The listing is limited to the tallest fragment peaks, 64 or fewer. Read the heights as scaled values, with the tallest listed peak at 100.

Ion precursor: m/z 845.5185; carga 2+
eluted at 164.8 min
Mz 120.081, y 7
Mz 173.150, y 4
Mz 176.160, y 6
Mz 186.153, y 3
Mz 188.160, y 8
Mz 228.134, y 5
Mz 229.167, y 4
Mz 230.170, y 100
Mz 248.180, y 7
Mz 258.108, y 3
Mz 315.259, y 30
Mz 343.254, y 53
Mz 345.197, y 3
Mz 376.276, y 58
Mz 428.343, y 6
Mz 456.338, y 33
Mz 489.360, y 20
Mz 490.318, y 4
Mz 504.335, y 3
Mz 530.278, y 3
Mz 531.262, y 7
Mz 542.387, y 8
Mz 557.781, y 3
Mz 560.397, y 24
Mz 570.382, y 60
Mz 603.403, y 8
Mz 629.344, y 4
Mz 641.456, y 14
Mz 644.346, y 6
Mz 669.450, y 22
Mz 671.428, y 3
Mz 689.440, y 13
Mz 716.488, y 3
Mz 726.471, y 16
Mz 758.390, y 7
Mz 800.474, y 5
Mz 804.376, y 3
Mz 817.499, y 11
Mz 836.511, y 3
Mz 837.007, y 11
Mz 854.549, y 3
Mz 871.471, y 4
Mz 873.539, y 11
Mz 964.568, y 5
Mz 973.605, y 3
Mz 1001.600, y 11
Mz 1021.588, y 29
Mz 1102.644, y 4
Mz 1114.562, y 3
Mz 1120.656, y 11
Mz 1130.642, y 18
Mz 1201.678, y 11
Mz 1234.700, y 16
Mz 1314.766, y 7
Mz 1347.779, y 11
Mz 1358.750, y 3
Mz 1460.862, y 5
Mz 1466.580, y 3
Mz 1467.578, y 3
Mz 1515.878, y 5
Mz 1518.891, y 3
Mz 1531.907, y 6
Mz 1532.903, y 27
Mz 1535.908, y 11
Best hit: (+229.16)-LLNVGFQEALK(+229.16) (firm)
Monoisotopic mass: 1689.0231 Da
Intensity explained: 80%
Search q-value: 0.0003
From protein: Beta-1,4-galactosyltransferase 1 (B4GALT1, P15291)
Species: Homo sapiens
Measured neutral mass: 1689.022 Da
Stretches of unproven order: none
Annotation: 376.276 y1, 489.360 y2, 560.397 y3, 689.440 y4, 817.499 y5, 964.568 y6, 1021.588 y7, 1120.656 y8, 1234.700 y9, 1347.779 y10, 343.254 b1, 456.338 b2, 570.382 b3, 669.450 b4, 726.471 b5, 873.539 b6, 1001.600 b7, 1130.642 b8, 1201.678 b9, 1314.766 b10, 671.428 y4-H2O, 800.474 y5-NH3, 1102.644 y8-H2O, 315.259 a1, 428.343 a2, 542.387 a3, 641.456 a4, 973.605 a7, 836.511 p-H2O^2, 837.007 p-NH3^2, 228.134 int. LN, 258.108 int. QE, 120.081 Imm-F, 230.170 whole tag

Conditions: Sample organism: Homo sapiens. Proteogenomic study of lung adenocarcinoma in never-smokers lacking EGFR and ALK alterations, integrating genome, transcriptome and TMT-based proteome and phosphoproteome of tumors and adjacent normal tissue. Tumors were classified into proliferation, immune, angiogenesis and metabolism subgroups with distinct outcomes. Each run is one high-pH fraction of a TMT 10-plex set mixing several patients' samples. Sample details: material: lung tissue; clinical group: never-smoker lung adenocarcinoma without EGFR or ALK alteration; extract: tryptic peptides, high-pH reversed-phase fraction, global proteome; fraction: 23. The digesting enzyme was trypsin. Instrument = Q Exactive; fragmentation = HCD.